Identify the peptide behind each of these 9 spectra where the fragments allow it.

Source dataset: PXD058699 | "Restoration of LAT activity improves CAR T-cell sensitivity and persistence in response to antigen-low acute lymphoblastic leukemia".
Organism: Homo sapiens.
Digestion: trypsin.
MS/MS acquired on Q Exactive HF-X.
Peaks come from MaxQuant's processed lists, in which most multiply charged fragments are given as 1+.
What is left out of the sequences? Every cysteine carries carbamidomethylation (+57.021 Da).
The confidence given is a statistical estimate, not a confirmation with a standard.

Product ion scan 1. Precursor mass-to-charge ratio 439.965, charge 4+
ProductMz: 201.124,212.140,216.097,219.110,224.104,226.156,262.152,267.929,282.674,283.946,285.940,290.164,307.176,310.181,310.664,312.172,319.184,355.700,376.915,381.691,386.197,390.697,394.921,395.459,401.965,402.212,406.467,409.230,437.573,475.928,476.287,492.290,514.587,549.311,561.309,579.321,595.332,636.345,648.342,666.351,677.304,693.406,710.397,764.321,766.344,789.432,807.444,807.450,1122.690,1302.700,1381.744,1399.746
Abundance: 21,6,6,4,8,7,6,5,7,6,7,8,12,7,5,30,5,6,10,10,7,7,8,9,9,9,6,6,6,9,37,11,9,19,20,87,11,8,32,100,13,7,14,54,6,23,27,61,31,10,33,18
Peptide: QSPGSTS[+79.9663]PKPPHTLSR (low) / QSPGS[+79.9663]TSPKPPHTLSR (very low) / QS[+79.9663]PGSTSPKPPHTLSR (very low) / QSPGST[+79.9663]SPKPPHTLSR (very low)
Same sequence; the site is what is uncertain.
Peaks accounted for (best match): y2+ = 262.152; y4+ = 476.287; y5++ = 307.176; y6+ = 710.397; y6++ = 355.700; y7+ = 807.450; y14+++ = 514.587; y14++++ = 386.197; b2+ = 216.097; y5-H2O+ = 595.332; y7-H2O+ = 789.432

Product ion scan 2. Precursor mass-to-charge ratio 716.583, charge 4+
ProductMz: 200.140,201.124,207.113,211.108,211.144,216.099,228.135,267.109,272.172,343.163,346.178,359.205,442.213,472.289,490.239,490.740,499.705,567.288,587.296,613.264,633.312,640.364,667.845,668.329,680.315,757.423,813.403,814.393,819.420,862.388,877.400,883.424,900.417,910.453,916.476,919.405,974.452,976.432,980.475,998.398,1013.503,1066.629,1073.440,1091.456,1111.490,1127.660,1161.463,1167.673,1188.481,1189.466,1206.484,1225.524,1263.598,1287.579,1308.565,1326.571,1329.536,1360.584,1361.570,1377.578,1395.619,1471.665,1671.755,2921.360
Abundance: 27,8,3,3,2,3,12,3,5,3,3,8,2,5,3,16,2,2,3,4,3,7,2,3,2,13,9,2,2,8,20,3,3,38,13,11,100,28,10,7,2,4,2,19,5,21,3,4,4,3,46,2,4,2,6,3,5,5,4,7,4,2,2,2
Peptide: LSYPPHSVS[+79.9663]PTDINTSLPPM[+15.9949]SSFHR (low) / LSYPPHS[+79.9663]VSPTDINTSLPPM[+15.9949]SSFHR (very low)
Same sequence; the site is what is uncertain.
Peaks accounted for (best match): y5+ = 633.312; y7+ = 877.400; y8+ = 974.452; b2+ = 201.124; b12+ = 1361.570; y7-CH4SO+ = 813.403; y8-CH4SO+ = 910.453; b3-H2O+ = 346.178; b12-H3PO4+ = 1263.598; b15-H2O+ = 1671.755; int(DIN) = 343.163

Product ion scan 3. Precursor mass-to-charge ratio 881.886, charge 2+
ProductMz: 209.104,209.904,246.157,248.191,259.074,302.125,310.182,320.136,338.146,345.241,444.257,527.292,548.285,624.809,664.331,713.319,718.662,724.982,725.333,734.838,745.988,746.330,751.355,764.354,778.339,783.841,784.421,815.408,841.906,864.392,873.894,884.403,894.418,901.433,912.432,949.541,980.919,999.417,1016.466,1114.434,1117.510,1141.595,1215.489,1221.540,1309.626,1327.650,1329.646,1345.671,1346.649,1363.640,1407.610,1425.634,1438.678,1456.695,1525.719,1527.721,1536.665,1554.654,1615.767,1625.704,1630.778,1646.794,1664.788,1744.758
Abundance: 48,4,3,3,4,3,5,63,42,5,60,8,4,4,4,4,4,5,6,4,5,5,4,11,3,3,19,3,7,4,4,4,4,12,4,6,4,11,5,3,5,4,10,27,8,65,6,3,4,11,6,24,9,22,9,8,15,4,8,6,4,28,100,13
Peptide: HAEPLTDTGSET[+79.9663]PTAR (high)
Peaks accounted for: y2+ = 246.157; y4+ = 444.257; y9+ = 999.417; y10+ = 1114.434; y11+ = 1215.489; y13+ = 1425.634; y13++ = 713.319; y14+ = 1554.654; y15+ = 1625.704; b2+ = 209.104; b3+ = 338.146; b5+ = 548.285; b7+ = 764.354; y5-H3PO4+ = 527.292; y9-H3PO4+ = 901.433; y10-H3PO4+ = 1016.466; y11-H3PO4+ = 1117.510; y13-H3PO4+ = 1327.650; y13-H2O+ = 1407.610; y13-H3PO4++ = 664.331; y14-H3PO4+ = 1456.695; y14-H2O+ = 1536.665; y15-H3PO4+ = 1527.721; b3-H2O+ = 320.136; b12-H3PO4+ = 1221.540

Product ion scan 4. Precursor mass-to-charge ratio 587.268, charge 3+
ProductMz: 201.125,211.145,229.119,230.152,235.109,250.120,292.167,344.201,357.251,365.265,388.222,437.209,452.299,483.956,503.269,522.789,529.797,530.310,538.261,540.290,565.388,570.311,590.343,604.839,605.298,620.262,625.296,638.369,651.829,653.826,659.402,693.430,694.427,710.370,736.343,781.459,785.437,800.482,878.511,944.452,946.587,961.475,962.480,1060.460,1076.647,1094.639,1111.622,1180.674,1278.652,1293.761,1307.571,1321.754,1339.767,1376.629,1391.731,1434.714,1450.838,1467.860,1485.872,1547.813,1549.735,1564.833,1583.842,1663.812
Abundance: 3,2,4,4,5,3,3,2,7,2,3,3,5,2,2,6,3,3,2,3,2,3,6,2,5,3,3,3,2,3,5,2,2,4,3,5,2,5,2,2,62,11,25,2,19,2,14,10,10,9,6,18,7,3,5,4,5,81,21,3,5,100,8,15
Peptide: LDDQTKPGS[+79.9663]LSFSER (moderate) / LDDQTKPGSLS[+79.9663]FSER (very low)
Same sequence; the site is what is uncertain.
Peaks accounted for (best match): y4+ = 538.261; y5+ = 625.296; b2+ = 229.119; y9-H3PO4+ = 961.475; a2+ = 201.125

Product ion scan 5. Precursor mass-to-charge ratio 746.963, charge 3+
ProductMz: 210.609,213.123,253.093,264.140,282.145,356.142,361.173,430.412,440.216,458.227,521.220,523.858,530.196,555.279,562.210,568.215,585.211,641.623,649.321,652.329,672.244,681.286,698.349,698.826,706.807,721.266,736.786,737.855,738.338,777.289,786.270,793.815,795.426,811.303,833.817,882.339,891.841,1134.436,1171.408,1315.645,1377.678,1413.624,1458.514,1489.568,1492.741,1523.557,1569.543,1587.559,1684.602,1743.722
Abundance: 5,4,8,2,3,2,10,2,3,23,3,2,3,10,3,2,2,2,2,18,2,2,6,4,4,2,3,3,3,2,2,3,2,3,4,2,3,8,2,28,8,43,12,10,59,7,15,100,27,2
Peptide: DHM[+15.9949]NASAQGHS[+79.9663]PEEPPPPSSA (high)
Peaks accounted for: y4+ = 361.173; y5+ = 458.227; y6+ = 555.279; y7+ = 652.329; b2+ = 253.093; b5+ = 585.211; b6+ = 672.244; b13+ = 1458.514; b14+ = 1587.559; b15+ = 1684.602; y5-H2O+ = 440.216; b11-H3PO4+ = 1134.436; b14-H3PO4+ = 1489.568; b14-CH4SO+ = 1523.557; b14-H2O+ = 1569.543; b15-H3PO4++ = 793.815; int(PPS) = 282.145

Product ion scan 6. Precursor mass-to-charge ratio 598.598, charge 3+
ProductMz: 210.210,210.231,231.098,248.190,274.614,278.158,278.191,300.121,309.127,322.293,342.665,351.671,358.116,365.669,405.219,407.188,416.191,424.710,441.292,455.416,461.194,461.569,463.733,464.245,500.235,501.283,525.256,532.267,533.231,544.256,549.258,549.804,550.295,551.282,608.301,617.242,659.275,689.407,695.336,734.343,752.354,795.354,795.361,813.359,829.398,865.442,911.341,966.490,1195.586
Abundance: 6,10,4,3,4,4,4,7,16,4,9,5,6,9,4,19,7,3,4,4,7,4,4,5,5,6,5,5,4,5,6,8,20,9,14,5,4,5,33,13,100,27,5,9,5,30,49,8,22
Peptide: HADHSS[+79.9663]LTLGSGSSTTR (low) / HADHS[+79.9663]SLTLGSGSSTTR (low)
Same sequence; the site is what is uncertain.
Peaks accounted for (best match): y4+ = 464.245; y5+ = 551.282; y6+ = 608.301; y7+ = 695.336; y8+ = 752.354; y9+ = 865.442; y10+ = 966.490; b4+ = 461.194; b4++ = 231.098; b5++ = 274.614; b6++ = 358.116; y8-H2O+ = 734.343; y9-NH3++ = 424.710; b6-H3PO4+ = 617.242; b6-H3PO4++ = 309.127; b7-H3PO4++ = 365.669; b8-H2O+ = 911.341; b8-H3PO4++ = 416.191

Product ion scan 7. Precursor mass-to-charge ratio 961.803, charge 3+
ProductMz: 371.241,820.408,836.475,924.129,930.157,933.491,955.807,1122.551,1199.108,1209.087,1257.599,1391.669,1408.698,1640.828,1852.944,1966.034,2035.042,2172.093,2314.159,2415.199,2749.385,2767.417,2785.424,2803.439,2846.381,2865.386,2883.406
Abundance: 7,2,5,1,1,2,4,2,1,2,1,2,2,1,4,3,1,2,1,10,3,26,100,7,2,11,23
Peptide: ELTNRHS[+79.9663]LPFSLPSQMEPRPDVPR (low) / ELT[+79.9663]NRHSLPFSLPSQMEPRPDVPR (very low)
Same sequence; the site is what is uncertain.
Peaks accounted for (best match): y3+ = 371.241; y7+ = 836.475; y12+ = 1408.698; y16+ = 1852.944; y17+ = 1966.034; y12-NH3+ = 1391.669; y18-H3PO4+ = 2035.042; y19-H3PO4+ = 2172.093; b7-H3PO4+ = 820.408; b8-H3PO4+ = 933.491; b21-H3PO4+ = 2415.199; parent-H2O+++ = 955.807; parent+ = 2883.406

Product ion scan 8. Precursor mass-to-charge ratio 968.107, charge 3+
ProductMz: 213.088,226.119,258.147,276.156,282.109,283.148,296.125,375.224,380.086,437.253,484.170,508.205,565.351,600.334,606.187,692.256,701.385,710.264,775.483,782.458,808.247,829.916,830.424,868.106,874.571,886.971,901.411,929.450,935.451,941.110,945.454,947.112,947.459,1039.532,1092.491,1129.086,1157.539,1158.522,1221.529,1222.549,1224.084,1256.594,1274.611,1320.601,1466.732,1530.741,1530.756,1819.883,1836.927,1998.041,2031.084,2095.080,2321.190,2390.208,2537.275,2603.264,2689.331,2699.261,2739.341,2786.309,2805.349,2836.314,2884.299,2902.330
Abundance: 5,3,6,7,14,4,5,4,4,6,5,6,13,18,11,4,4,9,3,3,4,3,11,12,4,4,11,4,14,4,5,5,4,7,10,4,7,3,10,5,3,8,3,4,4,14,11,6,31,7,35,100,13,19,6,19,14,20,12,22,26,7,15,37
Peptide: DS[+79.9663]PDSPEPPNKKPLVEM[+15.9949]DETPQVEK (moderate) / DSPDS[+79.9663]PEPPNKKPLVEM[+15.9949]DETPQVEK (very low)
Same sequence; the site is what is uncertain.
Peaks accounted for (best match): y2+ = 276.156; y3+ = 375.224; y5+ = 600.334; y6+ = 701.385; y7+ = 830.424; y8+ = 945.454; y9+ = 1092.491; y10+ = 1221.529; y11+ = 1320.601; y13+ = 1530.741; y14++ = 829.916; y17+ = 1998.041; y18+ = 2095.080; y20+ = 2321.190; b3+ = 380.086; b7+ = 808.247; y2-H2O+ = 258.147; y10-CH4SO+ = 1157.539; y13-CH4SO+ = 1466.732; y18-CH4SO+ = 2031.084; y18-NH3++ = 1039.532; y21-H2O+ = 2390.208; y23-NH3+ = 2603.264; y24-H3PO4+ = 2689.331; b3-H3PO4+ = 282.109; b5-H3PO4+ = 484.170; b7-H3PO4+ = 710.264; b12-H3PO4+ = 1274.611; parent-H3PO4+++ = 935.451; parent+ = 2902.330; int(PD) = 213.088; int(PQ) = 226.119; int(PPNK) = 437.253; int(PPNKK) = 565.351

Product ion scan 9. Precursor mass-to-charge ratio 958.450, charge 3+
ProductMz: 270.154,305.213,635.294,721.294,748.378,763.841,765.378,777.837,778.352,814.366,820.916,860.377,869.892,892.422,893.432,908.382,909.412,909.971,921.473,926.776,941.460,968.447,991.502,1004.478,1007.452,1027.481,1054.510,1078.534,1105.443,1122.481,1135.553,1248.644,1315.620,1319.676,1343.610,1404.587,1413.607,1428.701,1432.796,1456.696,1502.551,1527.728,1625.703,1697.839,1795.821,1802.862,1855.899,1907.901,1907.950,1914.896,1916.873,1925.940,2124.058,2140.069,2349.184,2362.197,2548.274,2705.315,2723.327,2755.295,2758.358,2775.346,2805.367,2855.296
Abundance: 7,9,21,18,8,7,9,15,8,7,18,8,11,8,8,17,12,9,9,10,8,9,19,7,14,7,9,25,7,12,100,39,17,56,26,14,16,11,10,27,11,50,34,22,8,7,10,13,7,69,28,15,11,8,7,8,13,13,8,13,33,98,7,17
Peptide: LDDS[+79.9663]PRGPGQGSGHLAIGSAATLGSGGMAR (moderate) / LDDSPRGPGQGS[+79.9663]GHLAIGSAATLGSGGMAR (very low)
Same sequence; the site is what is uncertain.
Peaks accounted for (best match): y7+ = 635.294; y8+ = 748.378; y11+ = 991.502; y12+ = 1078.534; y13+ = 1135.553; y14+ = 1248.644; y15+ = 1319.676; b14++ = 721.294; b15++ = 777.837; b16+ = 1625.703; b17++ = 869.892; b18+ = 1795.821; y21-NH3++ = 941.460; b14-H3PO4+ = 1343.610; b15-H3PO4+ = 1456.696; b16-H3PO4+ = 1527.728; b17-H3PO4++ = 820.916; b18-H3PO4+ = 1697.839; b20-H3PO4+ = 1855.899; b20-H2O++ = 968.447